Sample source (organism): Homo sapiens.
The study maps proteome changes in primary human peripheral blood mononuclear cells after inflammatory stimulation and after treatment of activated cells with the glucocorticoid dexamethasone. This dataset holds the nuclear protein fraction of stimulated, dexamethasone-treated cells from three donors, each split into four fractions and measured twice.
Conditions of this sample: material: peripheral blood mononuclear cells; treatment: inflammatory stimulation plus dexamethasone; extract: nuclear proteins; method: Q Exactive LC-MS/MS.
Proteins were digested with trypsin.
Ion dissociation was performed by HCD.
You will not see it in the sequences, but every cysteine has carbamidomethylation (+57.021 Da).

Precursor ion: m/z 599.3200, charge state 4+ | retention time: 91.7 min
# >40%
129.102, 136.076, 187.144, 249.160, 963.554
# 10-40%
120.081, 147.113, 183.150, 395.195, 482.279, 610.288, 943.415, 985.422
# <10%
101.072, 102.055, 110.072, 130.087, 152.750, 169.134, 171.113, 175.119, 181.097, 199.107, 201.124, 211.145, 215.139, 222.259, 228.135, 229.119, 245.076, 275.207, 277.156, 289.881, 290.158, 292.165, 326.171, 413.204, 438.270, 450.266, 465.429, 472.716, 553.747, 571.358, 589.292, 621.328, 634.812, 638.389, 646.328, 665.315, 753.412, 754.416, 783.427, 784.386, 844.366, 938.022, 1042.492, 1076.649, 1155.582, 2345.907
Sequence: IYDETQGRQQVLPLDSIYKK
Probability correct: 90%
Monoisotopic mass: 2393.2591 Da | Explained intensity: 62% | Protein's organism: Homo sapiens | Observed mass: 2393.251 Da | Residues the ladder does not order: I1-Y2, D3-Q10, P13-L14, S16-I17
Fragment ions:
ion	m/z
y1	147.113
y2	275.207
y3	438.270
y5	638.389
y6	753.412
y8	963.554
y8++	482.279
y9	1076.649
b2	277.156
b10++	610.288
y1-H2O	129.102
y1-NH3	130.087
a2	249.160
internal LP-CO	183.150
internal SI	201.124
internal LP	211.145
internal QV	228.135
internal LD	229.119
internal DE	245.076
internal YK	292.165
internal PLD	326.171
internal PLDS	413.204
immonium Q	101.072
immonium E	102.055
immonium Y	136.076